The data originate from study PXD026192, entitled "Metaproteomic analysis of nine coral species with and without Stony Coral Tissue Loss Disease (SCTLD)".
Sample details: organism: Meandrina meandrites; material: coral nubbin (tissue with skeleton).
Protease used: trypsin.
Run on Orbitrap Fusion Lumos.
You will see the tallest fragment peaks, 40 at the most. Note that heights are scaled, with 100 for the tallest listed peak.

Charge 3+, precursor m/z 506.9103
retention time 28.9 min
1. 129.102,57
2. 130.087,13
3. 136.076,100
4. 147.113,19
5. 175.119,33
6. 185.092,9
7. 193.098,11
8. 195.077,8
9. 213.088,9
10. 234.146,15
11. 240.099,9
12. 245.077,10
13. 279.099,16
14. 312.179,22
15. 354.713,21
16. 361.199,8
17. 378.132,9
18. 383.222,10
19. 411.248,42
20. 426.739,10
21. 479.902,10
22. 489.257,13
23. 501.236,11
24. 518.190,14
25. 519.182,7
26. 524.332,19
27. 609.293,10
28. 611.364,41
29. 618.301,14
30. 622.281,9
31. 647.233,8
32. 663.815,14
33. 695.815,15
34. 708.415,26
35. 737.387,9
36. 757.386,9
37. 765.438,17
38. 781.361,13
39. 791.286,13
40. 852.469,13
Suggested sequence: KFDDFEKDM[Oxidation]ISK
P(correct): 0.90
Mods: oxidation on M9; Chemical formula: C67H103N15O23S; Mass error: +1.2 ppm; Explained intensity: 24%; Backbone bonds with an ion: 6 of 11; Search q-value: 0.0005; Observed mass: 1517.709 Da; Residues whose order the peaks leave open: D3-E6, D8-I10
Ions assigned:
ion	m/z
y1	147.113
y2	234.146
y5	609.293
y6	737.387
y10(2+)	622.281
y11(2+)	695.815
y1-H2O	129.102
y1-NH3	130.087
y11-CH4SO(2+)	663.815
prec-NH3(3+)	501.236
Likely co-fragmented peptide: QEYDESGPSIVHR (3+), giving y1 175.119, y2 312.179, y3 411.248, y4 524.332, y5 611.364, y6 708.415, y7 765.438, y8 852.469